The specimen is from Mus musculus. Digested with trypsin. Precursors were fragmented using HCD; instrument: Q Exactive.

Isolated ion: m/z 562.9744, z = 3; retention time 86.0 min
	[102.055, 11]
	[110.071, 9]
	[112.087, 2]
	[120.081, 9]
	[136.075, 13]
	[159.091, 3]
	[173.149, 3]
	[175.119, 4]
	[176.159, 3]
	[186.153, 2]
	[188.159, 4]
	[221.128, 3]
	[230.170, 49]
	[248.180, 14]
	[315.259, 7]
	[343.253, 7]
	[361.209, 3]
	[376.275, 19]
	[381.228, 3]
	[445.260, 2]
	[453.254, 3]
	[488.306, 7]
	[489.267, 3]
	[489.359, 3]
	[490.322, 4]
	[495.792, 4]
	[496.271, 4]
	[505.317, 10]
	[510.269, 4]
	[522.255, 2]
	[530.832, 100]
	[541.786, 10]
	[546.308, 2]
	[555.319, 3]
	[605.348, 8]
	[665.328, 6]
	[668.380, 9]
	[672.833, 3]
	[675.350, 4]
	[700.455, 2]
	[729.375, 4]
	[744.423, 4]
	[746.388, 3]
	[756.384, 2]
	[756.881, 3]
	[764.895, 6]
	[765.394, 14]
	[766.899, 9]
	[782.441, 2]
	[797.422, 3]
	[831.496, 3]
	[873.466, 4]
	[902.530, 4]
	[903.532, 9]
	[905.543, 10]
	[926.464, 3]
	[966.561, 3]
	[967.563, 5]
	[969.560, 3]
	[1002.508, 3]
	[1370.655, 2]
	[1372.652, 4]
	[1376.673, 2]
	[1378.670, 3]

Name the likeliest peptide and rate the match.
(+229.16)-IFDREEYEK(+229.16) (very strong, 99%)

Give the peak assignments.
102.055  immonium E
112.087  immonium R-17
120.081  immonium F
136.075  immonium Y
230.170  intact tag
315.259  a1
343.253  b1
376.275  y1
381.228  b4^2
490.322  b2
505.317  y2
510.269  b6^2
541.786  y6^2
605.348  b3
668.380  y3
672.833  y8^2
744.423  b4-17
797.422  y4
873.466  b5-17
926.464  y5
1002.508  b6-17

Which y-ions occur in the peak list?
y1, y2, y3, y4, y5, y6 and y8.

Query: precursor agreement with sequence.
Referenced to the computed m/z of 562.9750, the error is -1.0 ppm.

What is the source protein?
Na/Ca exchanger (Q9ET72), residues 7 to 15.